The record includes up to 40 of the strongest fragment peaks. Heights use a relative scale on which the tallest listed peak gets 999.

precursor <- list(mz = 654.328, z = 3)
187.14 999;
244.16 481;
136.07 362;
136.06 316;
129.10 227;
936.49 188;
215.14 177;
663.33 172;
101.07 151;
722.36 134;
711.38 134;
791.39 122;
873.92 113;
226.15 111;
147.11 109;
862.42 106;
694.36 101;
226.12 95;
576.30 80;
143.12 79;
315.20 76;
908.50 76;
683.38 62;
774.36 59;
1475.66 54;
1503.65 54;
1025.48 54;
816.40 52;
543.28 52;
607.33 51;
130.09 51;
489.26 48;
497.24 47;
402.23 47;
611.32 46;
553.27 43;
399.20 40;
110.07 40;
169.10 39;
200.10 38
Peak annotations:
m/z 101.07: Q immonium
m/z 129.10: y1-H2O
m/z 130.09: y1-NH3
m/z 136.07: Y immonium
m/z 147.11: y1
m/z 169.10: internal PA
m/z 187.14: a2
m/z 200.10: internal AQ
m/z 215.14: b2
m/z 226.12: internal PQ
m/z 226.15: y2-H2O
m/z 244.16: y2
m/z 315.20: y3
m/z 402.23: y4
m/z 489.26: y5
m/z 543.28: b5
m/z 576.30: y6
m/z 663.33: y7
m/z 683.38: a7
m/z 694.36: b7-NH3
m/z 711.38: b7
m/z 774.36: y8-NH3
m/z 791.39: y8
m/z 816.40: y16^2
m/z 862.42: y9
m/z 873.92: y17^2
m/z 908.50: a9
m/z 936.49: b9
m/z 1025.48: y10
Candidates:
1) TLDGRPAPQYAQSSSSAPK, confident
Chemical formula: C83H133N25O30 | Calculated mass: 1959.9650 Da | Source protein: SEP-domain-containing protein (NCU01100, Q1K877) | Observed mass: 1959.962 Da | Stretches of unproven order: T1-L2, G4-R5, P6-A7, P8-Q9

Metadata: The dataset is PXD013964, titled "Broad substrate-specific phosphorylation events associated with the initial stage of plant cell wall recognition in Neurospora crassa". The sample analysed here came from Neurospora crassa. Sample conditions: strain: FGSC 2489; genotype: wild type; medium: Vogel's salts, pre-grown on 2% sucrose; treatment: glucomannodextrins; dose: 2 mM; time: 2 minute. The digesting enzyme was trypsin. Instrument for these spectra: Q Exactive.